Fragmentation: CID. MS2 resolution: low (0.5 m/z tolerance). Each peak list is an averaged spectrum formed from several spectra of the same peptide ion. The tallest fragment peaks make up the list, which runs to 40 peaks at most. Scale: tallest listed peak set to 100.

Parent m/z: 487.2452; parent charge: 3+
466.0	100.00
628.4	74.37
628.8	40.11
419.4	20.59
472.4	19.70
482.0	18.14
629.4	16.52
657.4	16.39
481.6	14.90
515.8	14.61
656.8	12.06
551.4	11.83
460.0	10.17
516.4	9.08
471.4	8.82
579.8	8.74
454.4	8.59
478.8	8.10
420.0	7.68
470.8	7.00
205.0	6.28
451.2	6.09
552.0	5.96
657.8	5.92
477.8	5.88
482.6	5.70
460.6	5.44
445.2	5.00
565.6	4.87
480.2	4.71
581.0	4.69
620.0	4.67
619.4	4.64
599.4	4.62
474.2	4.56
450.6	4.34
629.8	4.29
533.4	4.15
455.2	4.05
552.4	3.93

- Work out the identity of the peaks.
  [(471.4, "y4"), (599.4, "y5"), (515.8, "y10++"), (551.4, "y11++"), (579.8, "y12++"), (628.4, "y13++"), (419.4, "y13+++"), (656.8, "y14++"), (205.0, "b2")]

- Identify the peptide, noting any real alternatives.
  M[+15.9949]GPGATTGGDKPNLK
Probability correct: 99%
Lower-ranked matches: none close